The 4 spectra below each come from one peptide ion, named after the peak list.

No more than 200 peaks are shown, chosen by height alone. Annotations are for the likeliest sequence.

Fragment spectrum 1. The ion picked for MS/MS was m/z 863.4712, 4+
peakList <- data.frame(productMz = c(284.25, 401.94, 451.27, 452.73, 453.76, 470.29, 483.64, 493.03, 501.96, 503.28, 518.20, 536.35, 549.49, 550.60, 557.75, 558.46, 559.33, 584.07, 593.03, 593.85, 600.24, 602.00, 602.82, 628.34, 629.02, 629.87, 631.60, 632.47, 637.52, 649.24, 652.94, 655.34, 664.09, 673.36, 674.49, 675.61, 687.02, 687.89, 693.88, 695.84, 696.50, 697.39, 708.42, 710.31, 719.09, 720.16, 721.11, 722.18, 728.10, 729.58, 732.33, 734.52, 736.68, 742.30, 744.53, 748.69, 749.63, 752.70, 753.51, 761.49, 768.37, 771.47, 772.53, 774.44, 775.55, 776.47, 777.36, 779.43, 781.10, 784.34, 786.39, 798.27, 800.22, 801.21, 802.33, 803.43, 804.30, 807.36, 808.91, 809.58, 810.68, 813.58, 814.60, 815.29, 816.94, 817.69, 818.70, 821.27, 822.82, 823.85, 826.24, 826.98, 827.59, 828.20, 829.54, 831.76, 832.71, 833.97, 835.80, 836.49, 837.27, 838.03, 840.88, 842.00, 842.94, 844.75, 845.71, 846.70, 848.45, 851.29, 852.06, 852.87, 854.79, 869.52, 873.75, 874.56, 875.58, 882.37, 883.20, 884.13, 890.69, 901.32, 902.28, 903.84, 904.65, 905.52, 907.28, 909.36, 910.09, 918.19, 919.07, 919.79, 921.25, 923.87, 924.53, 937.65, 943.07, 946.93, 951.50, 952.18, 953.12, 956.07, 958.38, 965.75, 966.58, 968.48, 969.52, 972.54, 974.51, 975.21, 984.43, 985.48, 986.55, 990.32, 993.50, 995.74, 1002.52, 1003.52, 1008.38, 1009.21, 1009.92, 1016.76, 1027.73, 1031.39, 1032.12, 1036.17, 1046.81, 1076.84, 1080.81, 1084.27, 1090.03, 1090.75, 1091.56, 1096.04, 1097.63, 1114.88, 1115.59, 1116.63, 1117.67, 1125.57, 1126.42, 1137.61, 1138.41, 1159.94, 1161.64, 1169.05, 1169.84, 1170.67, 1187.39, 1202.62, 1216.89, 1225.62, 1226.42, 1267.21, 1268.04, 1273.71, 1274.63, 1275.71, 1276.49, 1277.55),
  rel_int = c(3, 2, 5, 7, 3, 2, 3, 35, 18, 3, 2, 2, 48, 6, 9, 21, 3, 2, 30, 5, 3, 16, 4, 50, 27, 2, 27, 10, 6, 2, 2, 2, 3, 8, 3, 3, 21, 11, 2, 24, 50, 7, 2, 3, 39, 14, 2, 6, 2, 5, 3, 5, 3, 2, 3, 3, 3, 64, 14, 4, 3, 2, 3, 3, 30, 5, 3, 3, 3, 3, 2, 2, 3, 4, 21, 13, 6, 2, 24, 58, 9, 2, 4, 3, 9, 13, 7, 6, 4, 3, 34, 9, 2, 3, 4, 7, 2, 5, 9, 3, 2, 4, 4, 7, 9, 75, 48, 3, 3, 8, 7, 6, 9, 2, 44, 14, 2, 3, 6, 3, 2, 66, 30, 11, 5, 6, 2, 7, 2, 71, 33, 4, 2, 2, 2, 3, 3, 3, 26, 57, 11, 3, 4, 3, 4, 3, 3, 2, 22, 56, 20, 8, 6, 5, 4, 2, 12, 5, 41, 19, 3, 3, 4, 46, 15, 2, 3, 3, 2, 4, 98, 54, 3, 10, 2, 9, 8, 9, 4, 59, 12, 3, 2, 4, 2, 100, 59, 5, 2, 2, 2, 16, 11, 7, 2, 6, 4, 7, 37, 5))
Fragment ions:
y4: 470.29
y6: 708.42
y10: 1114.88
y11^2: 631.60
y12^2: 695.84
y13^2: 752.70
y15^2: 844.75
y17^2: 951.50
y18^2: 1008.38
y19^2: 1090.03
y20^2: 1125.57
y22^2: 1225.62
b5: 673.36
b6: 802.33
b8: 1002.52
b9: 1115.59
b10: 1202.62
b11: 1273.71
b16^2: 918.19
b18^2: 1031.39
b19^2: 1096.04
b8-H2O: 984.43
b15-H2O^2: 873.75
y16^2 or b7: 901.32
b17^2 or a8: 974.51
b20^2 or y21^2: 1169.05
b5 isotope: 674.49
b6 isotope: 803.43
b8-H2O isotope: 985.48
b8 isotope: 1003.52
b11 isotope: 1274.63
Best match: [+229.1629]-GGVDDEVTLSAYITIALLEM[+15.9949]PLPVTHPVVR [99%]
Molecular formula: C153[13C]4H257N36[15N]O47S | Monoisotopic mass: 3449.8683 Da

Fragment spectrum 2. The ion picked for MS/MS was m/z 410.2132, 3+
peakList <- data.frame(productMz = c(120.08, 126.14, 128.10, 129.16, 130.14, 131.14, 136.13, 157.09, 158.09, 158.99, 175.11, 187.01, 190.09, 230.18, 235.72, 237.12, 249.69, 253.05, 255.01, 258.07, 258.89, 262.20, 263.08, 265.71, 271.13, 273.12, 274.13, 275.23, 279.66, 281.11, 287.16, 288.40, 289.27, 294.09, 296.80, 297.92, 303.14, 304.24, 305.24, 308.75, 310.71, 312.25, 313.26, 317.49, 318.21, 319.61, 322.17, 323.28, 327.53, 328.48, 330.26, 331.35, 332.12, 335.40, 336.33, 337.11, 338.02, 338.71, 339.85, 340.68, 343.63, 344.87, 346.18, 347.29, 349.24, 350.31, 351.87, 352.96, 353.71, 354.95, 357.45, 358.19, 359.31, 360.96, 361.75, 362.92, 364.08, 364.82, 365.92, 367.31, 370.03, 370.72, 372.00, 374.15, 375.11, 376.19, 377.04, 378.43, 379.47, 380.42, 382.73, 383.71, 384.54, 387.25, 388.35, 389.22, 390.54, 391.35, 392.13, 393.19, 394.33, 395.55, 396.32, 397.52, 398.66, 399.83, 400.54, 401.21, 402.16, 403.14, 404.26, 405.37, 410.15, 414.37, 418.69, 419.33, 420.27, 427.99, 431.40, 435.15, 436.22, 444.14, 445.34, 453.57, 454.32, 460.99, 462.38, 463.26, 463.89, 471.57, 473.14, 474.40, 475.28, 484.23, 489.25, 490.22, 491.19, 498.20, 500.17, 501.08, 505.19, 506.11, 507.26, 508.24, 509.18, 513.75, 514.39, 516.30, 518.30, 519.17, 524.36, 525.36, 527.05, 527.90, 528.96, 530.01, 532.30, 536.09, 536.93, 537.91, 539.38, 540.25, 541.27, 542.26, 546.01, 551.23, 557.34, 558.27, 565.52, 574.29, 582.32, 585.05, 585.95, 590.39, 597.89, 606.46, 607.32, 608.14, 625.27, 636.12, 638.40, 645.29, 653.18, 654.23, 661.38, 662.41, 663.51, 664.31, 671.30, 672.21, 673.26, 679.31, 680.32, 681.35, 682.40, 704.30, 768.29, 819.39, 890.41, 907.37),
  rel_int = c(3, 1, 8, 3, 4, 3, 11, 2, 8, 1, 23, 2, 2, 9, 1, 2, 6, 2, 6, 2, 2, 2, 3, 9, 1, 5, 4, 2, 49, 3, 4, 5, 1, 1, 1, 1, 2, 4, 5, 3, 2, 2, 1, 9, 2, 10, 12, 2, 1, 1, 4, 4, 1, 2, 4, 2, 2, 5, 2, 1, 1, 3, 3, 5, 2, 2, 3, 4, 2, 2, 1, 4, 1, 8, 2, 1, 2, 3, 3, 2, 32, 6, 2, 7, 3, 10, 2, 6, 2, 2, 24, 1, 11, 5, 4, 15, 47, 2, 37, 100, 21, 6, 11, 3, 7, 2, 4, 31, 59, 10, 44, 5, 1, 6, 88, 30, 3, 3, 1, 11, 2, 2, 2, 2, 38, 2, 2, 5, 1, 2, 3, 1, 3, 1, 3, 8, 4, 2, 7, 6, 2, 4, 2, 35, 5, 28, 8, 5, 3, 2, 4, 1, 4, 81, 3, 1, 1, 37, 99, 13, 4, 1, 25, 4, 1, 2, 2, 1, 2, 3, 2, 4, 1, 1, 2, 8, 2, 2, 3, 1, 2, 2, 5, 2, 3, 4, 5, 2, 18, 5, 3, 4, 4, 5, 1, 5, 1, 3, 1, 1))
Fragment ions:
y1: 175.11
y2: 322.17
y3: 393.19
y4: 508.24
y5: 671.30
b1: 287.16
b2: 402.16
b3^2: 279.66
b5^2: 418.69
b6^2: 454.32
b7^2: 527.90
y3-NH3: 376.19
y4-H2O: 490.22
b3-NH3: 541.27
precursor-H2O^3: 404.26
Imm-F: 120.08
Imm-Y: 136.13
y3-NH3 isotope: 377.04
y3 isotope: 394.33
b2 isotope: 403.14
y4 isotope: 509.18
b3-NH3 isotope: 542.26
y5 isotope: 672.21
Best match: [+229.1629]-GDRYDAFR [99%]
Molecular formula: C51[13C]4H82N15[15N]O16 | Monoisotopic mass: 1227.6199 Da

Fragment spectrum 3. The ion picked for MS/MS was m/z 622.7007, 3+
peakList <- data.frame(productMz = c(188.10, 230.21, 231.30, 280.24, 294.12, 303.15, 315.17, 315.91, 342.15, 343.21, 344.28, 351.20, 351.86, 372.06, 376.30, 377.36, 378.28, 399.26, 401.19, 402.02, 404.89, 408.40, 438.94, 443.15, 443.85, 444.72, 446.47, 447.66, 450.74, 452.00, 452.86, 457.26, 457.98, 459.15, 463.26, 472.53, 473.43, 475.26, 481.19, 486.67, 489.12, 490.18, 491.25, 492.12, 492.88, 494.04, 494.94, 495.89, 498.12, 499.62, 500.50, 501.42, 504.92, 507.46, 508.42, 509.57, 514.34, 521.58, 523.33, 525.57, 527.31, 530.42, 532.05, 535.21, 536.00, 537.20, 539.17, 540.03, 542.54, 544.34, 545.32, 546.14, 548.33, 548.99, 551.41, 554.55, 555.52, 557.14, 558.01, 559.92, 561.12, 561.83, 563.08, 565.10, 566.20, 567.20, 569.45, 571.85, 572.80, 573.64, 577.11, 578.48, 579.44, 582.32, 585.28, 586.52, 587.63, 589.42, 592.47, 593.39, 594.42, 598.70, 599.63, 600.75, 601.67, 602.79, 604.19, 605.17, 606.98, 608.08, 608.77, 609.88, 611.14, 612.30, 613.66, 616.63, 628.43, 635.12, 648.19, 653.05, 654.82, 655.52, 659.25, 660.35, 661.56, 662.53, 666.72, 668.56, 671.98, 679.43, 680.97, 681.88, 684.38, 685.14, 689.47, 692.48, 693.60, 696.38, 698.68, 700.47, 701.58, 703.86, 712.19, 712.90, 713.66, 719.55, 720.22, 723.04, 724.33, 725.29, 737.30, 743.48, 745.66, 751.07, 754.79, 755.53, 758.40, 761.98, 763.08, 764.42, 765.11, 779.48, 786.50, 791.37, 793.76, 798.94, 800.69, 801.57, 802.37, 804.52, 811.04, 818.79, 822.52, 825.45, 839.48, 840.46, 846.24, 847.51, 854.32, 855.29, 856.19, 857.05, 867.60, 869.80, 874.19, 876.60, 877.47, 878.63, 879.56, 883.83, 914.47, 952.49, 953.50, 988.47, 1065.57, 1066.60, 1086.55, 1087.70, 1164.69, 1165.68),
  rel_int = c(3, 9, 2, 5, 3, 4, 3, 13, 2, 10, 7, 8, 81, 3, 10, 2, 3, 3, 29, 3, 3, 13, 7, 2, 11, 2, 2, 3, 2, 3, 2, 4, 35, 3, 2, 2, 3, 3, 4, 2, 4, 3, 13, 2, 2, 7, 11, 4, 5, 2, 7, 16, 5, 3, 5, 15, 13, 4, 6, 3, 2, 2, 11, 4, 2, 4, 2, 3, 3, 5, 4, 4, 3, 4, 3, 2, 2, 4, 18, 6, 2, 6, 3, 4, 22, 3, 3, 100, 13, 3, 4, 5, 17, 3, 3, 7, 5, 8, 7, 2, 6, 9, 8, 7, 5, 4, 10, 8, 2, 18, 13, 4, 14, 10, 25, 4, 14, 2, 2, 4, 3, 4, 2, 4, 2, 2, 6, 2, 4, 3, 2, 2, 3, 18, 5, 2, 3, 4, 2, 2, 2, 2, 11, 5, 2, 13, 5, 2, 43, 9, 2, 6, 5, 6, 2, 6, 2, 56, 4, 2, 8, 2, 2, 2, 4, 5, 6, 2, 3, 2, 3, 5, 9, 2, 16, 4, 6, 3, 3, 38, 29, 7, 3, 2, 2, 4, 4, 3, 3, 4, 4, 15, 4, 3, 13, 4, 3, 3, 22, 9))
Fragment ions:
y4: 611.14
y5: 724.33
y6: 839.48
y7: 952.49
y8: 1065.57
y9: 1164.69
b2^2: 351.86
b3^2: 401.19
b4^2: 457.98
b5^2: 514.34
b6^2: 571.85
b7^2: 628.43
b8^2: 685.14
b9^2: 765.11
y5 isotope: 725.29
y6 isotope: 840.46
y7 isotope: 953.50
y8 isotope: 1066.60
y9 isotope: 1165.68
Best match: [+229.1629]-K[+229.1629]DVIIDLLC[+57.0215]YR [99%]
Molecular formula: C79[13C]8H146N18[15N]2O22S | Monoisotopic mass: 1865.0850 Da

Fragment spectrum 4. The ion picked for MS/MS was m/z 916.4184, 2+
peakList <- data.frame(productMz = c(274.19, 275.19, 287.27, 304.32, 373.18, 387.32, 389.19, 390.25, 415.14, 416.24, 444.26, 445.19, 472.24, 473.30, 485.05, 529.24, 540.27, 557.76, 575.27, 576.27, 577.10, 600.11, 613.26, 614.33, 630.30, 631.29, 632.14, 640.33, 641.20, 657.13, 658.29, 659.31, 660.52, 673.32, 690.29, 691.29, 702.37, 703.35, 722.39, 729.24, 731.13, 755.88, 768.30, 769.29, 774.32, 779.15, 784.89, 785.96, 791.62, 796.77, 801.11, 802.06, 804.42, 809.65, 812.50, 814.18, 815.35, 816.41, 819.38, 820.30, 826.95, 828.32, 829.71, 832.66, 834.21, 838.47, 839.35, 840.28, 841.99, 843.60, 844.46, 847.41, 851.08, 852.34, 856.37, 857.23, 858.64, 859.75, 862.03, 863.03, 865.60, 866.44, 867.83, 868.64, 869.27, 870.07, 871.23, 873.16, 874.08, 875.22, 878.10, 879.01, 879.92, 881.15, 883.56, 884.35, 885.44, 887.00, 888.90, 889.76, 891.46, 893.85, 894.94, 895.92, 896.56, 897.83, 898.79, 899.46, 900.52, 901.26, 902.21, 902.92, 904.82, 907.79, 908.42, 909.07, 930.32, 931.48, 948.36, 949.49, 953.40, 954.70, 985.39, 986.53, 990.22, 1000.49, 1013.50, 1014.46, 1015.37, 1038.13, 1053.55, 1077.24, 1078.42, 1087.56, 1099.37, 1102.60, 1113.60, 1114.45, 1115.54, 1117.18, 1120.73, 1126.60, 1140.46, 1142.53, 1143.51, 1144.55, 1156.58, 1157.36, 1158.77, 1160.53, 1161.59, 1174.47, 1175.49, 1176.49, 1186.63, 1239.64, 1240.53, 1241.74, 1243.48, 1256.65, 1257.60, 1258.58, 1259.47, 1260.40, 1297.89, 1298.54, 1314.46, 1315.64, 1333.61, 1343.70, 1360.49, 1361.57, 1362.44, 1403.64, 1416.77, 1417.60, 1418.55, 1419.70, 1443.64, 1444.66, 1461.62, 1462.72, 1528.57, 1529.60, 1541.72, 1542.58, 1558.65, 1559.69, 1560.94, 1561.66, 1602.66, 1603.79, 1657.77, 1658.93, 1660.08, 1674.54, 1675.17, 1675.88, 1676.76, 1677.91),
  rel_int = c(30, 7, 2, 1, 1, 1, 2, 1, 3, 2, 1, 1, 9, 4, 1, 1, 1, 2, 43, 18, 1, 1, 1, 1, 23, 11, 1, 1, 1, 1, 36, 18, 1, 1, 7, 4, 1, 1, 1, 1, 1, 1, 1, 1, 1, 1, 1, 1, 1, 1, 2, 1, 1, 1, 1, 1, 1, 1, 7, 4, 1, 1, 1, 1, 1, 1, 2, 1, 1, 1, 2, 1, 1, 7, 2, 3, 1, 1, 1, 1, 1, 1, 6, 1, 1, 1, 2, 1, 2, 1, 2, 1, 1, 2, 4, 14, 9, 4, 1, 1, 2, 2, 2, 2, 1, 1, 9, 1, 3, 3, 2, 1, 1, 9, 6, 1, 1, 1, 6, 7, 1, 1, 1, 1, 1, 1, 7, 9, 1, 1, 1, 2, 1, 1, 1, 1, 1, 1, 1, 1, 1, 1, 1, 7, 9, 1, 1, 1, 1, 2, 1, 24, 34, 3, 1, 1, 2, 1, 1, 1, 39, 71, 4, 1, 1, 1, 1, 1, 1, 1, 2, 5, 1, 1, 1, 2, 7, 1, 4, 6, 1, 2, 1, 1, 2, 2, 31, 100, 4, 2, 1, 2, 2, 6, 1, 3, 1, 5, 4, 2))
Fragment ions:
y2: 274.19
y3: 389.19
y5: 575.27
y6: 690.29
y7: 819.38
y8: 948.36
y10: 1174.47
b1: 287.27
b2: 415.14
b3: 472.24
b4: 658.29
b6: 884.35
b7: 1013.50
b8: 1142.53
b9: 1257.60
b11: 1443.64
b12: 1558.65
b13: 1657.77
b9-NH3: 1240.53
a4: 630.30
b3 isotope: 473.30
y5 isotope: 576.27
b4 isotope: 659.31
y7 isotope: 820.30
b6 isotope: 885.44
Best match: [+229.1629]-GQGWPEEEDGEDVR [99%]
Molecular formula: C74[13C]4H115N20[15N]O30 | Monoisotopic mass: 1830.8223 Da

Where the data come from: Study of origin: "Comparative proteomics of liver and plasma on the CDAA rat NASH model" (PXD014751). The analysed material came from Rattus norvegicus. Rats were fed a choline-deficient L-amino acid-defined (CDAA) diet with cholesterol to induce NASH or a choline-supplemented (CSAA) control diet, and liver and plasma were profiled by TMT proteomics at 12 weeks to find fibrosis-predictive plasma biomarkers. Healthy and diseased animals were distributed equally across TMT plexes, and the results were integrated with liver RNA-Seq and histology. Recorded for this sample: strain: Han Wistar (RjHan:WI); time: 12 weeks on diet; diet: CDAA and CSAA animals mixed in one TMT plex. The digest was prepared with trypsin. Run on Orbitrap Fusion Lumos, fragmented with CID. Fragment masses are of low resolution, good to about 0.5 m/z.